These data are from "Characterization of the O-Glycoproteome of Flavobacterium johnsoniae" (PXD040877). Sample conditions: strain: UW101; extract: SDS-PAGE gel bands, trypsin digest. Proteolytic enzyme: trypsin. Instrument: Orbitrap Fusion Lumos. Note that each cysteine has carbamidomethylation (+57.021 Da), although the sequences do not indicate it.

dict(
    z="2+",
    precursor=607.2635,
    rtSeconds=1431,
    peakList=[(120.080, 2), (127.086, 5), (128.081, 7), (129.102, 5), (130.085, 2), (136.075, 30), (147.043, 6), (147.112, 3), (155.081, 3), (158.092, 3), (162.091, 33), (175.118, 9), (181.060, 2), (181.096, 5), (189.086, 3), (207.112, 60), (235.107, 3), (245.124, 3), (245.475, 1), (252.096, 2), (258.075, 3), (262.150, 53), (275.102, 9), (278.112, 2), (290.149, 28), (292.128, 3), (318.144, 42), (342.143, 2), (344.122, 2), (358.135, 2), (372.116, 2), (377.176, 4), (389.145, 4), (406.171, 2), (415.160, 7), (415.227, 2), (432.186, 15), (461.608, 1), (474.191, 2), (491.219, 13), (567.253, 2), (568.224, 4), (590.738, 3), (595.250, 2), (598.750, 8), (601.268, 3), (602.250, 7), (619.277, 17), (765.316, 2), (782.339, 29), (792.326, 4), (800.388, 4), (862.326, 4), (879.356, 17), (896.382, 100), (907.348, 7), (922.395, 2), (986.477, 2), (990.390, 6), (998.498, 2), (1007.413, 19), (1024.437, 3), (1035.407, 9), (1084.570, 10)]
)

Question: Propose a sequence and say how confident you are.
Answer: [+26.0157]-YQNYQNDSR
P(correct): 90%
Alternatives: none found

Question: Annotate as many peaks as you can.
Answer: 175.118 (y1), 262.150 (y2), 377.176 (y3), 491.219 (y4), 619.277 (y5), 782.339 (y6), 896.382 (y7), 1024.437 (y8), 318.144 (b2), 432.186 (b3), 595.250 (b4), 158.092 (y1-NH3), 245.124 (y2-NH3), 474.191 (y4-NH3), 601.268 (y5-H2O), 602.250 (y5-NH3), 765.316 (y6-NH3), 879.356 (y7-NH3), 1007.413 (y8-NH3), 415.160 (b3-NH3), 162.091 (a1), 290.149 (a2), 567.253 (a4), 598.750 (precursor-NH3++), 278.112 (internal NY), 292.128 (internal YQ), 358.135 (internal QND), 406.171 (internal QNY), 136.075 (Y immonium)

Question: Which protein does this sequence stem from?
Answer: SusC-like TonB-dependent receptor (Fjoh_0403, A5FMY7), residues 490 to 498.

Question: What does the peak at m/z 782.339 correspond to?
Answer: The peak at m/z 782.339 comes from y6, that is, the last 6 residues (YQNDSR), charge 1+.

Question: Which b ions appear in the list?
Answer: b2, b3 and b4.

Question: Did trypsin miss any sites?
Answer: The peptide contains none.